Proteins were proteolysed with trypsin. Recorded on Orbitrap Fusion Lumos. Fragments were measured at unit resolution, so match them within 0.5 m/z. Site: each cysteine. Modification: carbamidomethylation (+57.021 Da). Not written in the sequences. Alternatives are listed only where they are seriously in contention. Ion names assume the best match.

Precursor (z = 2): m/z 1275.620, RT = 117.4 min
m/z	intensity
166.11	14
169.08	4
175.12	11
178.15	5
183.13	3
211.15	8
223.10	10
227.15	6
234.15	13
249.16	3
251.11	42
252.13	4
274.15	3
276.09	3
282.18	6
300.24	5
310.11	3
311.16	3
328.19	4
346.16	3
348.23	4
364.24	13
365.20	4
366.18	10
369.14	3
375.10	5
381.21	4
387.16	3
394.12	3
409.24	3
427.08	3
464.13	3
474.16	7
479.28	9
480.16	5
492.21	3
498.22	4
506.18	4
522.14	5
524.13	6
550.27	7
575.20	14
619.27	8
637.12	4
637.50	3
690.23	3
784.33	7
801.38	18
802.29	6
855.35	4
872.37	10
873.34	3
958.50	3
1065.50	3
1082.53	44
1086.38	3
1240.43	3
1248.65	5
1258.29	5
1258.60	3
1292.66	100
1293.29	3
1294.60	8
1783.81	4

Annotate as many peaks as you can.
1292.66 y12, 1082.53 y10, 251.11 b2, 801.38 y7, 575.20 y5, 364.24 b3, 234.15 b2-NH3, 175.12 y1, 872.37 y8, 223.10 a2, 479.28 b4, 619.27 b6-H2O, 550.27 b5, 474.16 y4, 784.33 y7-NH3, 802.29 y7 iso1, 375.10 y3, 365.20 b3 iso1, 873.34 y8 iso1, 1065.50 y10-NH3, 1086.38 b10, 1258.60 b12, 346.16 b3-H2O, 1240.43 b12-H2O

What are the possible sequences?
IHLDASMSCAGDPIPLAPETVAER
How sure: 99%
Close rivals: nothing close

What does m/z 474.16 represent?
The ion at m/z 474.16 is y4, corresponding to the last 4 residues (VAER), charge 1+.